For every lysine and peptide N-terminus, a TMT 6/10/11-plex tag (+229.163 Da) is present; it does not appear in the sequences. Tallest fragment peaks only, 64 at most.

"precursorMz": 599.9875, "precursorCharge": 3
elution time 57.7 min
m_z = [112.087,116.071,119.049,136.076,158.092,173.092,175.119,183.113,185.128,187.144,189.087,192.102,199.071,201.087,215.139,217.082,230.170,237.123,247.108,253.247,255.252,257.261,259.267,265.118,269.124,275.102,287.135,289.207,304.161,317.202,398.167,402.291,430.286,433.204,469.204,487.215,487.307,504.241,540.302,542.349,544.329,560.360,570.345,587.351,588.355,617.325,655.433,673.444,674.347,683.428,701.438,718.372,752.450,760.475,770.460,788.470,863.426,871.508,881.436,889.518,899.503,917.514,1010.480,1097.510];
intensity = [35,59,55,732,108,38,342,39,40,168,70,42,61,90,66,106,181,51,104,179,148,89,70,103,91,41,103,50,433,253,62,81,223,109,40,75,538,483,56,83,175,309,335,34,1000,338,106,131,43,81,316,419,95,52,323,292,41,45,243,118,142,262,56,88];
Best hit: SLGTLSEYTIAEER
Estimated confidence: 99%
Competing matches: none in contention
Modified residues: only the fixed ones | Monoisotopic mass: 1796.9359 Da | Error: +2.7 ppm | Explained intensity: 86% | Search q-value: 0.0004 | Source protein: Enoyl reductase (ER) domain-containing protein (KIW84_012628, A0A9D5BI80) | Protein positions: 120-133 | Species: Pisum sativum | Order not shown by the fragments: none
Labelled peaks: 112.087 (R-NH3 immonium) | 136.076 (Y immonium) | 158.092 (y1-NH3) | 173.092 (AE-CO internal) | 175.119 (y1) | 185.128 (IA internal) | 187.144 (TL-CO internal) | 189.087 (SE-CO internal) | 199.071 (SE-H2O internal) | 201.087 (AE internal) | 215.139 (TL internal) | 217.082 (SE internal) | 230.170 (whole tag) | 237.123 (YT-CO internal) | 247.108 (YT-H2O internal) | 265.118 (YT internal) | 287.135 (y2-NH3) | 289.207 (a1) | 304.161 (y2) | 317.202 (b1) | 402.291 (a2) | 430.286 (b2) | 433.204 (y3) | 487.215 (y4-NH3) | 487.307 (b3) | 504.241 (y4) | 560.360 (a4) | 570.345 (b4-H2O) | 588.355 (b4) | 617.325 (y5) | 673.444 (a5) | 683.428 (b5-H2O) | 701.438 (b5) | 718.372 (y6) | 760.475 (a6) | 770.460 (b6-H2O) | 788.470 (b6) | 863.426 (y7-H2O) | 881.436 (y7) | 889.518 (a7) | 899.503 (b7-H2O) | 917.514 (b7) | 1010.480 (y8) | 1097.510 (y9)

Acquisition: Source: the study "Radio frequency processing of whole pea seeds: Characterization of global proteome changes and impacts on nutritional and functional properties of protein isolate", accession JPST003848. Sampled organism(s): Lathyrus oleraceus subsp. oleraceus. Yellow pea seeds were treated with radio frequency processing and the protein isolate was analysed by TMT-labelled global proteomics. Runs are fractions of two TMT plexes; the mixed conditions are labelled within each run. Conditions of this sample: material: seed protein isolate. Proteins were proteolysed with trypsin. What were the spectra measured on? Q Exactive.